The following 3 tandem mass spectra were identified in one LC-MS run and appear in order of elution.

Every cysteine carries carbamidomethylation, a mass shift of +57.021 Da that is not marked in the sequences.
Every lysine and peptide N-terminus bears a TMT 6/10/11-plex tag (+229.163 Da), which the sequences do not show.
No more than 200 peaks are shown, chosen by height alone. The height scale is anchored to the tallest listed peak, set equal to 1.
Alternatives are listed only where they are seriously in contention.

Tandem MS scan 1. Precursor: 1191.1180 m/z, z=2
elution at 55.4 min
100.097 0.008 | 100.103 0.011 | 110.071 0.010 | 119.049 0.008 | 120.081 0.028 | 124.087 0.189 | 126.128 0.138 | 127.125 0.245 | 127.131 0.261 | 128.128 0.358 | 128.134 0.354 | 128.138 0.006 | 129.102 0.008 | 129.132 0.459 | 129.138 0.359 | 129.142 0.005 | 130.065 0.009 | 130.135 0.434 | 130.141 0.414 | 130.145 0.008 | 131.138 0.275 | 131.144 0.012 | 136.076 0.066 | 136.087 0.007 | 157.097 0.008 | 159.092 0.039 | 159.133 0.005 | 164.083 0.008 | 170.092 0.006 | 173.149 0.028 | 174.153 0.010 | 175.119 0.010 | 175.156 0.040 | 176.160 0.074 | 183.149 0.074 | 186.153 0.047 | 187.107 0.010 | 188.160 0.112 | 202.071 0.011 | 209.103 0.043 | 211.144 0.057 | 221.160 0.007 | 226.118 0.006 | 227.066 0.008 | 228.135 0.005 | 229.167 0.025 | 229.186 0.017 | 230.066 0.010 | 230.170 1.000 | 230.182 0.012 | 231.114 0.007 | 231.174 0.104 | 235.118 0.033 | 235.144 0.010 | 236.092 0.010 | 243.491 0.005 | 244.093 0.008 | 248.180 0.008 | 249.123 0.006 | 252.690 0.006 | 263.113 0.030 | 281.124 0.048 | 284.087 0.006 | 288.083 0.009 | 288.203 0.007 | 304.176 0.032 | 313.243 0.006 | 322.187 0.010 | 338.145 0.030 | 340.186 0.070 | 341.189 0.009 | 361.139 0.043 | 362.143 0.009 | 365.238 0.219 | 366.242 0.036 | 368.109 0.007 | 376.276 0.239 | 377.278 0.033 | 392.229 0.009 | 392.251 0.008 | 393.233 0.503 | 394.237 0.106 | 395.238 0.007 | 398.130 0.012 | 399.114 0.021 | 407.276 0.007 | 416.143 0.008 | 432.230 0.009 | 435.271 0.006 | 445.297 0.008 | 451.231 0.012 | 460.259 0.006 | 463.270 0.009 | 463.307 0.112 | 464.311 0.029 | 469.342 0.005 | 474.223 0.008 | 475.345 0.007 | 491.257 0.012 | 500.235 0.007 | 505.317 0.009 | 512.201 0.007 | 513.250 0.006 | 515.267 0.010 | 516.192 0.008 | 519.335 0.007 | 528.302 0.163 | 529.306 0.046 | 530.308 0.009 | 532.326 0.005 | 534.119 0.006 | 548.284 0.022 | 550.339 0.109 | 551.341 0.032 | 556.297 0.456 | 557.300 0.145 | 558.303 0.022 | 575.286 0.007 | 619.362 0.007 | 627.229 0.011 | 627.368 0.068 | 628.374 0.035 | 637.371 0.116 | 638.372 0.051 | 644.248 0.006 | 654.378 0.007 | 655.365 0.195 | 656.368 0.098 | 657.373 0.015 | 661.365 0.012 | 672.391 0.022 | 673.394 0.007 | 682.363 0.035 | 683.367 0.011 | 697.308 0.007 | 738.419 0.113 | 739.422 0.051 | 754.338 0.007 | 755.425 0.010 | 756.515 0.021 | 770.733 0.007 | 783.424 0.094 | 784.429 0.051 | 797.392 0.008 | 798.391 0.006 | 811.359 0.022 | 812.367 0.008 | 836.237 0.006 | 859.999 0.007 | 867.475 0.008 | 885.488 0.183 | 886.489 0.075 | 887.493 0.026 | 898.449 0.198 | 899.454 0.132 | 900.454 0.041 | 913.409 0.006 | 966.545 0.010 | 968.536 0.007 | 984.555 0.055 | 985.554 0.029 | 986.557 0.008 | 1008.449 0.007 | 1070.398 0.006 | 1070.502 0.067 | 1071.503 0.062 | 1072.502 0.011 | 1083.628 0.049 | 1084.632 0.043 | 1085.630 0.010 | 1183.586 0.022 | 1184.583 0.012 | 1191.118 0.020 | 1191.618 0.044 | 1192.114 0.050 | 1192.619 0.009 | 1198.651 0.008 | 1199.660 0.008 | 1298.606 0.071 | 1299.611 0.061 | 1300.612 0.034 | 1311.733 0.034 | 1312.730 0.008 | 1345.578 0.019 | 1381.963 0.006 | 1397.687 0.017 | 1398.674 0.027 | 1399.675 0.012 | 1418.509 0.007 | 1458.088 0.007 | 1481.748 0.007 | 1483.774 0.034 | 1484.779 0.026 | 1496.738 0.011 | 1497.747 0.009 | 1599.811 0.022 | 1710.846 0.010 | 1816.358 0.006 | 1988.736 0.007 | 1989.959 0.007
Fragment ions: 376.276 (y_1), 463.307 (y_2), 550.339 (y_3), 637.371 (y_4), 738.419 (y_5), 885.488 (y_6), 984.555 (y_7), 1083.628 (y_8), 1198.651 (y_9), 1311.733 (y_10), 1483.774 (y_12), 393.233 (b_1), 556.297 (b_2), 655.365 (b_3), 783.424 (b_4), 898.449 (b_5), 1070.502 (b_7), 1183.586 (b_8), 1298.606 (b_9), 1397.687 (b_10), 1496.738 (b_11), 445.297 (y_2-H2O), 532.326 (y_3-H2O), 619.362 (y_4-H2O), 867.475 (y_6-H2O), 966.545 (y_7-H2O), 365.238 (a_1), 528.302 (a_2), 627.368 (a_3), 755.425 (a_4), 1191.118 (precursor++), 228.135 (int. VQ), 231.114 (int. FT-H2O), 244.093 (int. QD), 249.123 (int. FT), 288.083 (int. DGD), 416.143 (int. QDGD), 120.081 (immonium F), 136.076 (immonium Y), 230.170 (cleaved tag), 126.128 (tag reporter), 127.125 (tag reporter), 127.131 (tag reporter), 128.128 (tag reporter), 128.134 (tag reporter), 128.138 (tag reporter), 129.132 (tag reporter), 129.138 (tag reporter), 129.142 (tag reporter), 130.135 (tag reporter), 130.141 (tag reporter), 130.145 (tag reporter), 131.138 (tag reporter), 131.144 (tag reporter), 231.174 (cleaved tag isotope), 366.242 (a_1 isotope), 377.278 (y_1 isotope), 394.237 (b_1 isotope), 395.238 (b_1 2nd isotope), 464.311 (y_2 isotope), 529.306 (a_2 isotope), 530.308 (a_2 2nd isotope), 551.341 (y_3 isotope), 557.300 (b_2 isotope), 558.303 (b_2 2nd isotope), 628.374 (a_3 isotope), 638.372 (y_4 isotope), 656.368 (b_3 isotope), 657.373 (b_3 2nd isotope), 739.422 (y_5 isotope), 784.429 (b_4 isotope), 886.489 (y_6 isotope), 887.493 (y_6 2nd isotope), 899.454 (b_5 isotope), 900.454 (b_5 2nd isotope), 985.554 (y_7 isotope), 986.557 (y_7 2nd isotope), 1071.503 (b_7 isotope), 1072.502 (b_7 2nd isotope), 1084.632 (y_8 isotope), 1085.630 (y_8 2nd isotope), 1184.583 (b_8 isotope), 1191.618 (precursor++ isotope), 1192.114 (precursor++ 2nd isotope), 1192.619 (precursor++ 3rd isotope), 1199.660 (y_9 isotope), 1299.611 (b_9 isotope), 1300.612 (b_9 2nd isotope), 1312.730 (y_10 isotope), 1484.779 (y_12 isotope), 1497.747 (b_11 isotope)
Match: YYVQDGDLDVVFTSSSK
Conf.: near certain, 99%

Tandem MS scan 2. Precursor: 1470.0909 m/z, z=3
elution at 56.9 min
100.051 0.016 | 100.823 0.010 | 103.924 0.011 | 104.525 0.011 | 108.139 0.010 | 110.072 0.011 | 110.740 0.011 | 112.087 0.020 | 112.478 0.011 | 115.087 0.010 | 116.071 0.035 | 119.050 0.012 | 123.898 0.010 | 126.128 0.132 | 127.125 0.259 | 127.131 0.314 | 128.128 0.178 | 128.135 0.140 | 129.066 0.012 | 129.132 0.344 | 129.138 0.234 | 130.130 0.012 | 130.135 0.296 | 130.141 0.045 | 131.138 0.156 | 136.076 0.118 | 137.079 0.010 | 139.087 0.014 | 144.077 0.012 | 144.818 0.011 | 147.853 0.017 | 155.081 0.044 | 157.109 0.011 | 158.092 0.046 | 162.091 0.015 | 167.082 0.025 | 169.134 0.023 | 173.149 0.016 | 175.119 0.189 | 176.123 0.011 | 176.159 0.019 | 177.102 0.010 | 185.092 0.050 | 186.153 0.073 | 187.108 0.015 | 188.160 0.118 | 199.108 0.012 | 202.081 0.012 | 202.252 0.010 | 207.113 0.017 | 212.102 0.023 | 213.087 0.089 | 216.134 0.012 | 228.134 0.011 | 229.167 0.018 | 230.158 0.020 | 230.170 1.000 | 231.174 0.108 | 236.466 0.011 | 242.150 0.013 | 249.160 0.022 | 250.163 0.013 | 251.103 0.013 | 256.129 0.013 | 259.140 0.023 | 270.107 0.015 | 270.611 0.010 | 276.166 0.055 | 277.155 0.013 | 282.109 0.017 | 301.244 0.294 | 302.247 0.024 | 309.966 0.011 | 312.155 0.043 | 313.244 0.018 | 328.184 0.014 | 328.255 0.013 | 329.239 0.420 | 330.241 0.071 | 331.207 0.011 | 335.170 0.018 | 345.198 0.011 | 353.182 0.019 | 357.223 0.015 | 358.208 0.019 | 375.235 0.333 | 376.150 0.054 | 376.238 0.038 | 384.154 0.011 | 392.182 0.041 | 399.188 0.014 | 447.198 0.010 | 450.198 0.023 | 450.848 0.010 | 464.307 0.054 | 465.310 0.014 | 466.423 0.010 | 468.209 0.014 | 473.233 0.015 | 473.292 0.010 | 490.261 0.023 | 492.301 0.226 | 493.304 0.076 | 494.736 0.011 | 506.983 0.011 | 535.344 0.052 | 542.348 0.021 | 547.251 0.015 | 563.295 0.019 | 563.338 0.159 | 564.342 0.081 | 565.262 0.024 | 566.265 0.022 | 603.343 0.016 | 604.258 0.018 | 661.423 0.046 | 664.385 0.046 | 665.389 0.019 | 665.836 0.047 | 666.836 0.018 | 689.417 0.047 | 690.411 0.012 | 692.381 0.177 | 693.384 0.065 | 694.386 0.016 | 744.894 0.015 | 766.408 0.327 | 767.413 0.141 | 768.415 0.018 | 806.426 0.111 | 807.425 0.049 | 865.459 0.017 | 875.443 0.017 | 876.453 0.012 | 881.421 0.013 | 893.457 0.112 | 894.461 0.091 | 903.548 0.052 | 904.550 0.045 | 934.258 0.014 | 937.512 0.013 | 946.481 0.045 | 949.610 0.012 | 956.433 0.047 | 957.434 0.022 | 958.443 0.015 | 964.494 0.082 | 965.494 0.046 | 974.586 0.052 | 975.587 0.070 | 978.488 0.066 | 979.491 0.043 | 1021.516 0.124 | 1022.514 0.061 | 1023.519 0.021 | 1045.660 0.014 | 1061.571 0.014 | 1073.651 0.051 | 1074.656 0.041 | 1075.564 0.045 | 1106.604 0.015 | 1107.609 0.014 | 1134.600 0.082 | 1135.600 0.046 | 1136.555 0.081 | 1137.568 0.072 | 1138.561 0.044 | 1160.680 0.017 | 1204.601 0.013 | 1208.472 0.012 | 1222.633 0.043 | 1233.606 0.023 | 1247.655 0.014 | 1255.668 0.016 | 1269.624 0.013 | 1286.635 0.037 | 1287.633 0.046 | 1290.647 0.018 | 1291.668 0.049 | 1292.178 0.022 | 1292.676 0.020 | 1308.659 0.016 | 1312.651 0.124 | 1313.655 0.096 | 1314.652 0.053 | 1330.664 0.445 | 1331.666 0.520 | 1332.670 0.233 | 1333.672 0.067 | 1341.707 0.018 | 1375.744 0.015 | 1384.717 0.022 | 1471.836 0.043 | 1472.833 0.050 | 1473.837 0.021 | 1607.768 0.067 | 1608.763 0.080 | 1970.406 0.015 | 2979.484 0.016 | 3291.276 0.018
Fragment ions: 175.119 (y_1), 276.166 (y_2), 375.235 (y_3), 490.261 (y_4), 603.343 (y_5), 766.408 (y_6), 978.488 (y_8), 1136.555 (y_10), 1233.606 (y_11), 1330.664 (y_12), 665.836 (y_12++), 329.239 (b_1), 492.301 (b_2), 563.338 (b_3), 692.381 (b_4), 806.426 (b_5), 893.457 (b_6), 964.494 (b_7), 1021.516 (b_8), 1134.600 (b_9), 1308.659 (b_11), 1607.768 (b_14), 1255.668 (b_20++), 157.109 (y_1-H2O), 158.092 (y_1-NH3), 259.140 (y_2-NH3), 357.223 (y_3-H2O), 358.208 (y_3-NH3), 473.233 (y_4-NH3), 1312.651 (y_12-H2O), 875.443 (b_6-H2O), 946.481 (b_7-H2O), 1204.601 (b_10-NH3), 1290.647 (b_11-H2O), 301.244 (a_1), 464.307 (a_2), 535.344 (a_3), 664.385 (a_4), 865.459 (a_6), 1106.604 (a_9), 129.066 (int. AG), 155.081 (int. PG), 167.082 (int. SP-H2O), 185.092 (int. SP), 187.108 (int. VS), 199.108 (int. TP), 202.081 (int. NS), 213.087 (int. DP), 242.150 (int. AGL), 249.160 (int. YI-CO), 256.129 (int. PGT), 277.155 (int. YI), 312.155 (int. PVD), 328.184 (int. IDV), 353.182 (int. PPGT), 376.150 (int. PDY), 392.182 (int. DYI), 399.188 (int. SPVD), 468.209 (int. PGTPD), 542.348 (int. PSK), 565.262 (int. PPGTPD), 604.258 (int. PDYID), 689.417 (int. PSKF), 903.548 (int. PSKFTL), 112.087 (immonium R-NH3), 136.076 (immonium Y), 230.170 (cleaved tag), 126.128 (tag reporter), 127.125 (tag reporter), 127.131 (tag reporter), 128.128 (tag reporter), 128.135 (tag reporter), 129.132 (tag reporter), 129.138 (tag reporter), 130.130 (tag reporter), 130.135 (tag reporter), 130.141 (tag reporter), 131.138 (tag reporter), 137.079 (immonium Y isotope), 176.123 (y_1 isotope), 231.174 (cleaved tag isotope), 302.247 (a_1 isotope), 330.241 (b_1 isotope), 376.238 (y_3 isotope), 465.310 (a_2 isotope), 493.304 (b_2 isotope), 564.342 (b_3 isotope), 665.389 (a_4 isotope), 693.384 (b_4 isotope), 694.386 (b_4 2nd isotope), 767.413 (y_6 isotope), 768.415 (y_6 2nd isotope), 807.425 (b_5 isotope), 876.453 (b_6-H2O isotope), 894.461 (b_6 isotope), 904.550 (int. PSKFTL isotope), 965.494 (b_7 isotope), 979.491 (y_8 isotope), 1022.514 (b_8 isotope), 1023.519 (b_8 2nd isotope), 1107.609 (a_9 isotope), 1135.600 (b_9 isotope), 1137.568 (y_10 isotope), 1313.655 (y_12-H2O isotope), 1314.652 (y_12-H2O 2nd isotope), 1331.666 (y_12 isotope), 1332.670 (y_12 2nd isotope), 1333.672 (y_12 3rd isotope), 1608.763 (b_14 isotope)
Match: VYAENSAGLSSPSDPSKFTLAVSPVDPPGTPDYIDVTR
Conf.: near certain, 99%

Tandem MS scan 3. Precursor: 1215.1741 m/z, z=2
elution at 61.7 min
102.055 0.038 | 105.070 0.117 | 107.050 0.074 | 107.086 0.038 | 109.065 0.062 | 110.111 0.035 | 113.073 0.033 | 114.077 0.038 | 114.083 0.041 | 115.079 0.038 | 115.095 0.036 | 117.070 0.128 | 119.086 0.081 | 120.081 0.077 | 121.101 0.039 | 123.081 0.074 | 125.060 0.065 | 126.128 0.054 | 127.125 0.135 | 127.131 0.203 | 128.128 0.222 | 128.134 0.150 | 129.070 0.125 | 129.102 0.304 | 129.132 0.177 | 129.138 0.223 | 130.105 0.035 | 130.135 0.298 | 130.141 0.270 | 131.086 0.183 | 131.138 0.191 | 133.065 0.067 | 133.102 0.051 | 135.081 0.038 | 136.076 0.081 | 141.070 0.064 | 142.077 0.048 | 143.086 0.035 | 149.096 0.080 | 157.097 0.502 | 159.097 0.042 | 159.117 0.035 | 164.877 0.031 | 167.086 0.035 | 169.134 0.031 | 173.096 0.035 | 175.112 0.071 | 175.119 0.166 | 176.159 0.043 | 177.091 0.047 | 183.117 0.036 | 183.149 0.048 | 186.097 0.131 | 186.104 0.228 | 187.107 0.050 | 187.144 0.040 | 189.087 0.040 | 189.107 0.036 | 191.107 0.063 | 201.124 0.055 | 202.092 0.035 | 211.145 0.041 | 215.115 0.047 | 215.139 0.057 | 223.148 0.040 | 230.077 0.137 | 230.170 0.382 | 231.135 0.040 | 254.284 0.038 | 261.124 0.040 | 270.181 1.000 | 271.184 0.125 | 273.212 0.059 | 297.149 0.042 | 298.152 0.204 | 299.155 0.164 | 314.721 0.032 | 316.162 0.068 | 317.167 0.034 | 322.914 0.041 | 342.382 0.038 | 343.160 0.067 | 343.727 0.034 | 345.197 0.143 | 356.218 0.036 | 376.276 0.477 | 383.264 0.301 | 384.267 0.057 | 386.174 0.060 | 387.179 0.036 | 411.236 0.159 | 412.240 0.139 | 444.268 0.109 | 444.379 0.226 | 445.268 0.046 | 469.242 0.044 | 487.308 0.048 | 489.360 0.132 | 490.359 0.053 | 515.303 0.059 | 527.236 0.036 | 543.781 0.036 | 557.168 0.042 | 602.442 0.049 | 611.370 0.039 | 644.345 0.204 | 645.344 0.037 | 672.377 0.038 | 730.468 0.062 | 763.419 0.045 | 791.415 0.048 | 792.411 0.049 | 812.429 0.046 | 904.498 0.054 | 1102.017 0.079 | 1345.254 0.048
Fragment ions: 376.276 (y_1), 489.360 (y_2), 345.197 (b_1), 444.268 (b_2), 515.303 (b_3), 644.345 (b_4), 791.415 (b_5), 904.498 (b_6), 730.468 (y_5-CH4SO), 487.308 (a_3), 763.419 (a_5), 102.055 (immonium E), 120.081 (immonium F), 136.076 (immonium Y), 230.170 (cleaved tag), 126.128 (tag reporter), 127.125 (tag reporter), 127.131 (tag reporter), 128.128 (tag reporter), 128.134 (tag reporter), 129.132 (tag reporter), 129.138 (tag reporter), 130.135 (tag reporter), 130.141 (tag reporter), 131.138 (tag reporter), 445.268 (b_2 isotope), 490.359 (y_2 isotope), 645.344 (b_4 isotope)
Match: DVAEFLYQVLIDSM[+15.9949]ALK
Conf.: near certain, 99%

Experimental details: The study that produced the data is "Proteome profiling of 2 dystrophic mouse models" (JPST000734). Species of origin: Mus musculus. The proteins were cleaved with trypsin. Instrument = Q Exactive; fragmentation = HCD.